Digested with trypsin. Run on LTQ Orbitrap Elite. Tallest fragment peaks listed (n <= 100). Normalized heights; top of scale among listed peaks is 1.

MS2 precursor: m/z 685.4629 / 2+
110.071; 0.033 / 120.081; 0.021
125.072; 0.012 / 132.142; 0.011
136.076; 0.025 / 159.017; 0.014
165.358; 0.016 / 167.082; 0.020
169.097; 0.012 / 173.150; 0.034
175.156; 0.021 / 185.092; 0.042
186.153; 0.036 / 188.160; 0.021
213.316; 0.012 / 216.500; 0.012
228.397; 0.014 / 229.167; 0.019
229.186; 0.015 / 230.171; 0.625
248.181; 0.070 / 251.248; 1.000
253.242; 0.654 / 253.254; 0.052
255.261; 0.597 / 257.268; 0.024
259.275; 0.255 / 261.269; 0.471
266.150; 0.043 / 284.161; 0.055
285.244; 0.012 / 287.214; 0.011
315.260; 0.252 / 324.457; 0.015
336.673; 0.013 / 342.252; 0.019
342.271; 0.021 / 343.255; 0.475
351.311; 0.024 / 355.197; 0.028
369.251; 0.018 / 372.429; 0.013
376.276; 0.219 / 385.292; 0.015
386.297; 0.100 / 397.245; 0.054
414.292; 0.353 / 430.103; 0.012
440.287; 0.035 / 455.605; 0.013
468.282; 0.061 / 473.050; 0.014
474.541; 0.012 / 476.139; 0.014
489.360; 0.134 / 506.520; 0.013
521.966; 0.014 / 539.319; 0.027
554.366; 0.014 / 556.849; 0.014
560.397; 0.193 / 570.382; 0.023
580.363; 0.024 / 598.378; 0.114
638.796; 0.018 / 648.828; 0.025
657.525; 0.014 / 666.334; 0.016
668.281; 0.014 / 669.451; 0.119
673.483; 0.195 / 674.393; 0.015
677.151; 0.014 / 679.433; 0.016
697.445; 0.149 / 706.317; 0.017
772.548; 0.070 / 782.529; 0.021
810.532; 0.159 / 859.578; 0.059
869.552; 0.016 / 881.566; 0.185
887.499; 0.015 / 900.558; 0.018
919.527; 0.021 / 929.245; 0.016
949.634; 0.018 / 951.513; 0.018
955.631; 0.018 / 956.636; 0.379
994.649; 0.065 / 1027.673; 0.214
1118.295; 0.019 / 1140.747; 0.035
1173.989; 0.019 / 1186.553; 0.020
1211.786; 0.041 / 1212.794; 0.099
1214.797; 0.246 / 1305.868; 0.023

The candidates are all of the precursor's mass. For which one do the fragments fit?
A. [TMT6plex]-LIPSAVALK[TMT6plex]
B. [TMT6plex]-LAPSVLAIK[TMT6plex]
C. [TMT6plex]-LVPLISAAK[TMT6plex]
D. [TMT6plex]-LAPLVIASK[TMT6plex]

Answer: B
Matched b and y ion counts: 8 for A, 15 for B, 4 for C and 7 for D.

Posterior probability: 99%
Labelled peaks:
intact tag	230.171
PSV-H2O internal	266.150
PSV internal	284.161
a1	315.260
b1	343.255
APSV internal	355.197
y1	376.276
a2	386.297
PSVL internal	397.245
b2	414.292
PSVLA internal	468.282
y2	489.360
y3	560.397
a4	570.382
b4-H2O	580.363
b4	598.378
a5	669.451
y4	673.483
b5-H2O	679.433
b5	697.445
y5	772.548
a6	782.529
b6	810.532
y6	859.578
b7	881.566
y7	956.636
b8	994.649
y8	1027.673